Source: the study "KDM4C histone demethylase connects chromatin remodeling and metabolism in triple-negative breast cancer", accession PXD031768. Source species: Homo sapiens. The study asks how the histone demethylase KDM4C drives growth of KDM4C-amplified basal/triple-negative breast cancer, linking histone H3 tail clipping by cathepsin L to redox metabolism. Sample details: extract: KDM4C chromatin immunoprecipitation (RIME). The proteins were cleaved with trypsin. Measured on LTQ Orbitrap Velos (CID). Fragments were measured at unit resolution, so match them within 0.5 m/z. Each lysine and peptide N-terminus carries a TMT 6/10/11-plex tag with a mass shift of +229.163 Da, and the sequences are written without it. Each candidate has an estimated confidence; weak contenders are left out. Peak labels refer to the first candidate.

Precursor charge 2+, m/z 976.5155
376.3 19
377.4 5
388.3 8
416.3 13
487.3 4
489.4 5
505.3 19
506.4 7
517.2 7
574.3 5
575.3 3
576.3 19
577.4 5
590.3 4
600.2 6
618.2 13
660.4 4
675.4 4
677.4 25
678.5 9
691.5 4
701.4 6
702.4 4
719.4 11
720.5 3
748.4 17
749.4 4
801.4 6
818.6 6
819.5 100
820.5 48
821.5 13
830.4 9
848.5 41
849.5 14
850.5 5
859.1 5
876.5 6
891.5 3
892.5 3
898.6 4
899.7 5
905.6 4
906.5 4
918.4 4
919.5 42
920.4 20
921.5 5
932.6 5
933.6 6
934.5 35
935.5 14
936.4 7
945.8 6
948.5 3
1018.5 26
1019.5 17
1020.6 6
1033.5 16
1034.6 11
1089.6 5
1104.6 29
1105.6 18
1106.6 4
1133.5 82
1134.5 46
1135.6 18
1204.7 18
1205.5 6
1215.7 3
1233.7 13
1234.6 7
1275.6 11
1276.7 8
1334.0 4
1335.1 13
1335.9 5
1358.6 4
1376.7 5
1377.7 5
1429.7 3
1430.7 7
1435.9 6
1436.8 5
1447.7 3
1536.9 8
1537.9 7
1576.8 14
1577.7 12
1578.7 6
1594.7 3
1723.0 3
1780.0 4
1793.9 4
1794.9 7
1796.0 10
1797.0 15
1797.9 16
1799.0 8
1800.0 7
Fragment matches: [(376.3, "y1"), (377.4, "y1 13C"), (388.3, "a2"), (416.3, "b2"), (487.3, "y2-H2O"), (489.4, "a3"), (505.3, "y2"), (506.4, "y2 13C"), (517.2, "b3"), (576.3, "y3"), (577.4, "y3 13C"), (590.3, "a4"), (600.2, "b4-H2O"), (618.2, "b4"), (660.4, "y4-NH3"), (677.4, "y4"), (678.5, "y4 13C"), (691.5, "a5"), (701.4, "b5-H2O"), (719.4, "b5"), (720.5, "b5 13C"), (748.4, "y5"), (749.4, "y5 13C"), (801.4, "y6-H2O"), (819.5, "y6"), (820.5, "y6 13C"), (830.4, "b6-H2O"), (848.5, "b6"), (849.5, "b6 13C"), (919.5, "b7"), (920.4, "b7 13C"), (934.5, "y7"), (935.5, "y7 13C"), (1018.5, "b8"), (1019.5, "b8 13C"), (1033.5, "y8"), (1034.6, "y8 13C"), (1104.6, "y9"), (1105.6, "y9 13C"), (1133.5, "b9"), (1134.5, "b9 13C"), (1204.7, "b10"), (1205.5, "b10 13C"), (1215.7, "y10-H2O"), (1233.7, "y10"), (1234.6, "y10 13C"), (1275.6, "b11"), (1276.7, "b11 13C"), (1358.6, "b12-H2O"), (1376.7, "b12"), (1377.7, "b12 13C"), (1429.7, "b13-H2O"), (1435.9, "y12"), (1436.8, "y12 13C"), (1447.7, "b13"), (1536.9, "y13"), (1537.9, "y13 13C"), (1576.8, "b14"), (1577.7, "b14 13C")]
Possible sequences:
1. GETTTEAVDAATAEK (prob. 99%)
PTMs: only the fixed ones; Formula: C76[13C]8H140N18[15N]2O32; Precursor mass error: +0.7 ppm; Share of listed intensity explained: 78%; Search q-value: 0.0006; Source protein: Immunoglobulin G-binding protein G (spg, P06654); Protein positions: 240-254; Protein's organism: Streptococcus sp.; Residues the ladder does not order: G1-E2